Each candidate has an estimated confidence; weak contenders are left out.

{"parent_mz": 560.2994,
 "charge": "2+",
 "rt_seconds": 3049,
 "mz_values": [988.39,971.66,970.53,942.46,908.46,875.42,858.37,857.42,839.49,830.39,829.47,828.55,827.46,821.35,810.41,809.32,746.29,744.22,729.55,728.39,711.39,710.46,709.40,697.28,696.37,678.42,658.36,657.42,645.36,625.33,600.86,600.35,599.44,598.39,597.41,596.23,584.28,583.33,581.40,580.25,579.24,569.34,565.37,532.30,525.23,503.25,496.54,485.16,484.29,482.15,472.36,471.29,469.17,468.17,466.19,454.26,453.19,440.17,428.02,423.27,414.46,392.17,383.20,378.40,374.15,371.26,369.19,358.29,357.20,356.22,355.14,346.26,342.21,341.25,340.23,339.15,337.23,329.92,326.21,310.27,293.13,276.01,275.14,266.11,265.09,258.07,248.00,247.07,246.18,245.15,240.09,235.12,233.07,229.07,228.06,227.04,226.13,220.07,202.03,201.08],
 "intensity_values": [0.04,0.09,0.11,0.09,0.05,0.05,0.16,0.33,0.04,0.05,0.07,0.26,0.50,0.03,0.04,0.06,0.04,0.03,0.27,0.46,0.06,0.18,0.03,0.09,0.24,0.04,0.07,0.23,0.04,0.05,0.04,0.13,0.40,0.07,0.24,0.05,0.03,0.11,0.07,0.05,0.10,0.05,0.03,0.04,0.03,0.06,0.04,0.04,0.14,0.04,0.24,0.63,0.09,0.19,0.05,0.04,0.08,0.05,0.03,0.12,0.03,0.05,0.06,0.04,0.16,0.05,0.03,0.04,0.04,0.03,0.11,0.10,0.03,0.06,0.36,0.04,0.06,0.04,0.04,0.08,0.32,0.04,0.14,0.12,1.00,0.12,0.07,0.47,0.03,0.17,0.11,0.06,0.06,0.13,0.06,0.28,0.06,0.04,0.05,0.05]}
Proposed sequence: EYVEKPELL (prob. 0.99)
Modifications: none; Chemical formula: C52H82N10O17; Precursor mass error: -1.5 ppm; Backbone bonds with an ion: 7 of 8; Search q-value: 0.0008; Neutral mass: 1118.584 Da; Cleavage: one end was not made by the enzyme; Order not shown by the fragments: E1-Y2
Peaks accounted for:
ion	m/z
y2	245.15
a2	265.09
b2-H2O	275.14
b2	293.13
b3-H2O or y3	374.15
b3	392.17
y4	471.29
y4 iso1	472.36
b4-H2O	503.25
y5-H2O	581.40
y5	599.44
y5 iso1	600.35
y6	728.39
y6 iso1	729.55
b6	746.29
y7	827.46
y7 iso1	828.55
b7-H2O	857.42
b7	875.42
b8-H2O	970.53
b8-H2O iso1	971.66
b8	988.39

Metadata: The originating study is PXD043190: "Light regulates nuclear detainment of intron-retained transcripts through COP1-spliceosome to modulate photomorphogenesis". Species of origin: Arabidopsis thaliana. Sample conditions: genotype: DCS5 overexpression (YFP tag); treatment: immunoprecipitation bait DCS5 (YFP tag). Digestion was done with trypsin. Fragmentation by HCD; spectra measured on Orbitrap Fusion. Fragment tolerance: 0.5 m/z.